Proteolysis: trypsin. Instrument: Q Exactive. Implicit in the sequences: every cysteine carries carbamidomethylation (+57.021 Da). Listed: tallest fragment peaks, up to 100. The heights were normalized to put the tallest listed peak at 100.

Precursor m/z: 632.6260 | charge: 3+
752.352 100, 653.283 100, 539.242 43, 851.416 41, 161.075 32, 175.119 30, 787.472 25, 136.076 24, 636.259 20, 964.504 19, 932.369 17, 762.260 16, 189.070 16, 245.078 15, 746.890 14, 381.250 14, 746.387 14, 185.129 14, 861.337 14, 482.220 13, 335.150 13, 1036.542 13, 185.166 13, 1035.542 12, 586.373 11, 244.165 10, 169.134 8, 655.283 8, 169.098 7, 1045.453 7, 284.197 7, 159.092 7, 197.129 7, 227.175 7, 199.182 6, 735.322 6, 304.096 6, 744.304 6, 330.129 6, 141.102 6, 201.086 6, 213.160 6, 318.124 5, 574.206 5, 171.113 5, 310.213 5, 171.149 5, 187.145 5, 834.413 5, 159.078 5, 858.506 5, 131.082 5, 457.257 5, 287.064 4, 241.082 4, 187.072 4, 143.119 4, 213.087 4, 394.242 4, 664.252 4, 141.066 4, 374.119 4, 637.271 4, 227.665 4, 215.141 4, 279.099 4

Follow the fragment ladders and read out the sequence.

The precursor, m/z 632.6260 with charge state 3+, has neutral mass 1894.856 Da.

Take water plus a proton (19.018) as the start and read the y series from the C-terminus:
y1 175.119: +156.101 = R
y2 335.150: +160.031 = C(+57.02)
y3 482.220: +147.070 = F
y4 539.242: +57.022 = G
y5 653.283: +114.041 = N
y6 752.352: +99.069 = V
y7 851.416: +99.064 = V
y8 964.504: +113.088 = L/I
y9 1035.542: +71.038 = A
MH+ - last y ion: 860.32 = an unresolved gap

The b-ion series, read from the N-terminus, with a start of 1.007 (one proton):
b2 189.070: +188.063 = a gap consistent with G + M, or S + T
b3 304.096: +115.026 = D
b? 762.260: +458.164 = an unresolved gap
b? 861.337: +99.077 = V
b? 932.369: +71.032 = A
b? 1045.453: +113.084 = L/I

From these steps alone: <188.063>D<458.164>VALVVNGFCR. Any L could be I.

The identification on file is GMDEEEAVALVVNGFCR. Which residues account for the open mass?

GM accounts for the 188.063 gap (calc. 188.062).
EEEA accounts for the 458.164 gap (calc. 458.165).
Peptide mass: 1894.855 Da (calculated).

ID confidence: 99%
Fragment matches:
175.119: y1
335.150: y2
482.220: y3
539.242: y4
653.283: y5
752.352: y6
851.416: y7
964.504: y8
1035.542: y9
189.070: b2
304.096: b3
762.260: b7
861.337: b8
932.369: b9
1045.453: b10
318.124: y2-NH3
636.259: y5-NH3
735.322: y6-NH3
161.075: a2
143.119: internal-AV-CO
171.113: internal-AV
185.129: internal-AL
185.166: internal-LV-CO
201.086: internal-EA
213.160: internal-LV
245.078: internal-DE
284.197: internal-VAL
330.129: internal-EEA
374.119: internal-DEE
1036.542: y9 M+1